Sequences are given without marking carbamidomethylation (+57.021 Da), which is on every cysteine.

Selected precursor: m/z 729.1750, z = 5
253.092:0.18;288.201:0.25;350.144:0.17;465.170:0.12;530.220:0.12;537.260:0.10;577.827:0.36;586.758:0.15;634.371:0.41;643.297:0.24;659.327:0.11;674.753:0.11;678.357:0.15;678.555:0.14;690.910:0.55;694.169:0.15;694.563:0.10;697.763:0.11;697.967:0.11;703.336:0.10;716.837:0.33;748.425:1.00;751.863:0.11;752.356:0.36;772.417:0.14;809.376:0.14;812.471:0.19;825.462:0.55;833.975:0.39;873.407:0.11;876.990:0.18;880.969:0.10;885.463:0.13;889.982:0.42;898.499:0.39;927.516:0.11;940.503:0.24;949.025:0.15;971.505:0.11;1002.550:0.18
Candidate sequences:
* DPHDPTVCHLLFANQTEK[Carbamyl]DILLRPELEELR: 0.90
Modifications: carbamylation on K18
Chemical formula: C159H253N45O51S
Monoisotopic mass: 3640.8308 Da
Protein: NADH-cytochrome b5 reductase 3 (CYB5R3, Q0X0E5)
Protein's organism: Canis lupus
Annotation:
  253.092 internal HD
  288.201 y2
  350.144 b3
  465.170 b4
  530.220 b9++
  577.827 y9++
  586.758 b10++
  634.371 y10++
  643.297 b11++
  690.910 y11++
  716.837 b12++
  748.425 y12++
  752.356 b13++
  809.376 b14++
  825.462 y13-NH3++
  833.975 y13++
  873.407 b15++
  885.463 y7
  889.982 y14-NH3++
  898.499 y14++
  940.503 y15-NH3++
  949.025 y15++

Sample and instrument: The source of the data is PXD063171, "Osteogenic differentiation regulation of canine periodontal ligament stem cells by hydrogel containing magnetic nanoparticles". The sample material stems from Canis lupus lupus. The peptides come from proteins digested with trypsin. Instrument = Q Exactive.